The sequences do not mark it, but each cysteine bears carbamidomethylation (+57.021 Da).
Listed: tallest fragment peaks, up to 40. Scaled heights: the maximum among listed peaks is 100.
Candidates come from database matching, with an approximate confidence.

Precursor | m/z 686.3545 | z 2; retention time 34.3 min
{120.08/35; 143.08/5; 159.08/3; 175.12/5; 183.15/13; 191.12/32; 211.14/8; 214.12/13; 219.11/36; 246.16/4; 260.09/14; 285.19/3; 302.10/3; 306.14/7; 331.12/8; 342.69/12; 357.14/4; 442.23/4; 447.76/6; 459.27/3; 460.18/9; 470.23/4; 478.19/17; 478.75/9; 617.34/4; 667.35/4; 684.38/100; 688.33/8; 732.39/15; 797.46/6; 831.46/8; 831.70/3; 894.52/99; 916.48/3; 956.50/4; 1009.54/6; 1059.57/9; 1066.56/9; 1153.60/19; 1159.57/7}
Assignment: FASGDPIPQNVAR
Match probability: 99%
Backbone bonds with an ion: 9 of 12
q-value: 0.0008
From protein: Sll1873 protein (sll1873, P74135)
Protein positions: 88-100
Measured neutral mass: 1370.694 Da
Stretches of unproven order: F1-A2, P8-Q9, N10-V11
Ion assignments: 120.08 -> imm. F, 159.08 -> AS internal, 175.12 -> y1, 183.15 -> PI-CO internal, 191.12 -> a2, 211.14 -> PI internal, 214.12 -> NV internal, 219.11 -> b2, 246.16 -> y2, 260.09 -> SGD internal, 306.14 -> b3, 331.12 -> ASGD internal, 342.69 -> y6^2, 357.14 -> SGDP internal, 447.76 -> y8^2, 459.27 -> y4, 460.18 -> b5-H2O, 478.19 -> b5, 667.35 -> y6-NH3, 684.38 -> y6, 688.33 -> b7, 797.46 -> y7, 894.52 -> y8, 1009.54 -> y9, 1066.56 -> y10, 1153.60 -> y11

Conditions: The biological source of the sample is Synechocystis sp. PCC 6803 substr. GT-I. Sample conditions: strain: PCC 6803 substrain GT-I; material: cells; medium: BG-11; setting: turbidostat photobioreactor, artificial day-night light regime, 7% CO2. Digestion was done with trypsin. For these measurements the instrument was Q Exactive HF and fragmentation was done by HCD.